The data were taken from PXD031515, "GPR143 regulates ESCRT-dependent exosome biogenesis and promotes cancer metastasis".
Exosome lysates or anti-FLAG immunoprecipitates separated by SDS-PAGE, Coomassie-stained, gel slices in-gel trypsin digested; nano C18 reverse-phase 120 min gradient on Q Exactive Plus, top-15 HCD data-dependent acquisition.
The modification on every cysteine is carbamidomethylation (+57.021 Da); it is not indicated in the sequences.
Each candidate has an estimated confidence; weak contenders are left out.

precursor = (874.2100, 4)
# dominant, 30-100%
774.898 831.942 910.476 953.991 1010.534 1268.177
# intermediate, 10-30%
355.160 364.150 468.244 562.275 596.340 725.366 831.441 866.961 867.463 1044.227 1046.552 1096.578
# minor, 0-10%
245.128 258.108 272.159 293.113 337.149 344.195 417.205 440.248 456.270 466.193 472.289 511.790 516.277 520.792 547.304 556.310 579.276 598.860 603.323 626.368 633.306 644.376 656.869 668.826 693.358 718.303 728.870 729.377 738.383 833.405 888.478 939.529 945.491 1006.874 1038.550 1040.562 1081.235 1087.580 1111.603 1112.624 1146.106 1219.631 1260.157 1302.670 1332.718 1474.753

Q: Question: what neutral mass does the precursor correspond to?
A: M = (m/z − 1.00728) × 4 = 3492.811 Da.

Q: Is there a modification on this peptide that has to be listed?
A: No, there is none to report.

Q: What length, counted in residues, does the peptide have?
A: Peptide length = 31 residues.

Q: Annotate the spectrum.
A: 562.28 = y4+; 833.41 = y6+; 417.21 = y6++; 633.31 = y10++; 668.83 = y11++; 725.37 = y12++; 774.90 = y13++; 831.44 = y14++; 866.96 = y15++; 910.48 = y16++; 953.99 = y17++; 1010.53 = y18++; 1096.58 = y20++; 1146.11 = y21++; 1268.18 = y23++; 888.48 = y24+++; 1044.23 = y28+++; 364.15 = b3+; 718.30 = b6+; 1302.67 = b11+; 1474.75 = b13+; 1087.58 = y20-H2O++; 693.36 = b12-H2O++; 728.87 = b13-H2O++; 245.13 = PF internal; 258.11 = QE internal; 272.16 = VTA internal; 293.11 = YE internal; 337.15 = EPQ-H2O internal; 344.20 = PFV internal; 355.16 = EPQ internal; 468.24 = PQEL internal; 472.29 = KPFV internal; 516.28 = PFVTA internal; 596.34 = PQELK internal; 729.38 = b13-H2O++ isotope; 831.94 = y14++ isotope; 867.46 = y15++ isotope

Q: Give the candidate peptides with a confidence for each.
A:
1) AYEPQELKPFVTAISSALVIAAVFDRDINCR 99%

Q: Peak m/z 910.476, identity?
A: m/z 910.476 is assigned as y16++, that is, the last 16 residues (SALVIAAVFDRDINCR), charge 2+.